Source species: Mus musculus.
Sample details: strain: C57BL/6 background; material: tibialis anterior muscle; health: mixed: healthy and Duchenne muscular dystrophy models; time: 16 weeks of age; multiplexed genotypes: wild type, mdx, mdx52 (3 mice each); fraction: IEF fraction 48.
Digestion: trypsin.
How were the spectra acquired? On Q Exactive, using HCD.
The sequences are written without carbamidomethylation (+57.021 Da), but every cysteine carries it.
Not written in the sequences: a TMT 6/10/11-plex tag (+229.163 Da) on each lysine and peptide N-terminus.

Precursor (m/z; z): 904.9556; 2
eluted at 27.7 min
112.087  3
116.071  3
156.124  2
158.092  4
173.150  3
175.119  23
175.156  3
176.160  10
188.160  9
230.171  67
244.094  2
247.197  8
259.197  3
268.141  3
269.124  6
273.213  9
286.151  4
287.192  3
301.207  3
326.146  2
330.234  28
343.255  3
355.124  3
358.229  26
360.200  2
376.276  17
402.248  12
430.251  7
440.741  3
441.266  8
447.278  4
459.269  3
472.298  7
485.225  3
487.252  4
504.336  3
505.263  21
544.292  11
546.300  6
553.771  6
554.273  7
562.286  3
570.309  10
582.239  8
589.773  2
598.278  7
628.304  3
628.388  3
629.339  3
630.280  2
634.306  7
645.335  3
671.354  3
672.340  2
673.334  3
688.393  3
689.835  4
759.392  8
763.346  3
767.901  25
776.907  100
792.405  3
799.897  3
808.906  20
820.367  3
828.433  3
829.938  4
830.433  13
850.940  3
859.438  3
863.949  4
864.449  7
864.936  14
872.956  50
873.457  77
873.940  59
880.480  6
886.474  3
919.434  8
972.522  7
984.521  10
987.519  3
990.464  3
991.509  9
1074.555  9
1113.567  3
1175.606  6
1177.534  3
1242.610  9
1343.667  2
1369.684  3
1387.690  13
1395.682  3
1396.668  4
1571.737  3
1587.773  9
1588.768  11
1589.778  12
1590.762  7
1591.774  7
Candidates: {"QM(+15.99)ETSTLQNEVQR": 0.99}
Elemental formula: C70[13C]4H126N21[15N]O28S | Calculated mass: 1807.8937 Da | Taxon: Mus musculus | Measured neutral mass: 1807.897 Da | Residues whose order the peaks leave open: L7-Q8, N9-E10, V11-Q12
Labelled peaks: 112.087 -> imm. R-NH3 | 158.092 -> y1-NH3 | 175.119 -> y1 | 230.171 -> intact tag | 286.151 -> y2-NH3 | 330.234 -> a1 | 358.229 -> b1 | 402.248 -> y3 | 441.266 -> b2-CH4SO | 487.252 -> b2-H2O | 505.263 -> b2 | 570.309 -> b3-CH4SO | 628.304 -> y5-NH3 | 634.306 -> b3 | 645.335 -> y5 | 671.354 -> b4-CH4SO | 859.438 -> b6-CH4SO | 872.956 -> precursor-CH4SO++ | 873.457 -> precursor-CH4SO++ isotope | 886.474 -> y7 | 972.522 -> b7-CH4SO | 987.519 -> y8 | 1074.555 -> y9 | 1175.606 -> y10 | 1343.667 -> b10-CH4SO | 1387.690 -> y12-CH4SO